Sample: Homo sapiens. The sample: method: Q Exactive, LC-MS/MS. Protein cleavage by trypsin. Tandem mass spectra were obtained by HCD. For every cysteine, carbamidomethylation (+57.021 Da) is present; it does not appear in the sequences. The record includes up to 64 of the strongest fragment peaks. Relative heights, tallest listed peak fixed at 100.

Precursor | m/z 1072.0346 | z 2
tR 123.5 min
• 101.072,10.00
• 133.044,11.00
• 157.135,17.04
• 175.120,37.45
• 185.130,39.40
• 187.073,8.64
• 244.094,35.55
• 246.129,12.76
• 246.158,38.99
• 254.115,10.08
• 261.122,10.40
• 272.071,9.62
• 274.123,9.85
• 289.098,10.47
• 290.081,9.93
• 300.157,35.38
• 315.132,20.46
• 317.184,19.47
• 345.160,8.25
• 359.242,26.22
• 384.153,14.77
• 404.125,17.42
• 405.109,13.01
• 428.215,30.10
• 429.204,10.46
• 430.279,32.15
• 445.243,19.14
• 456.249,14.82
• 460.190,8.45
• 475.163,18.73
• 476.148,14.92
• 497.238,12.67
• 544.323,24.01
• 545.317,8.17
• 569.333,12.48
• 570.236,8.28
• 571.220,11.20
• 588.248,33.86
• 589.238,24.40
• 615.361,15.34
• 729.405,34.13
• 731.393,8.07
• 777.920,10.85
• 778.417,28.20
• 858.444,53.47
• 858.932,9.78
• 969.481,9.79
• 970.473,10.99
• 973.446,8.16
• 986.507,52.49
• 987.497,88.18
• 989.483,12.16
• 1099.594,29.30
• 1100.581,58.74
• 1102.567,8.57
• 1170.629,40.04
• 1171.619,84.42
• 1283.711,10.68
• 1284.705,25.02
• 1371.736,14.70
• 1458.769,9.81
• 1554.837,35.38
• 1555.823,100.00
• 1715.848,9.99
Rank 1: IADQCPSSLAIQ[Deamidated]ENANALAR
Reliability: 99%
PTMs: deamidation on Q12; Chemical formula: C88H147N27O33S; Calculated mass: 2142.0375 Da; Mass error: +8.0 ppm; Intensity explained: 70%; Backbone bonds with an ion: 18 of 19; Measured neutral mass: 2142.055 Da; Stretches of unproven order: I1-A2
Fragment ions: 175.120: y1, 246.158: y2, 359.242: y3, 430.279: y4, 544.323: y5, 615.361: y6, 729.405: y7, 858.444: y8, 987.497: y9, 1100.581: y10, 1171.619: y11, 1284.705: y12, 1371.736: y13, 1458.769: y14, 1555.823: y15, 778.417: y15²⁺, 1715.848: y16, 185.130: b2, 300.157: b3, 428.215: b4, 588.248: b5, 969.481: y9-H2O, 970.473: y9-NH3, 570.236: b5-H2O, 571.220: b5-NH3, 157.135: a2, 187.073: internal AD, 244.094: internal DQ, 289.098: internal QC, 315.132: internal ADQ, 404.125: internal DQC, 456.249: internal PSSLA, 475.163: internal ADQC, 569.333: internal PSSLAI, 101.072: imm(Q), 133.044: imm(C(cam))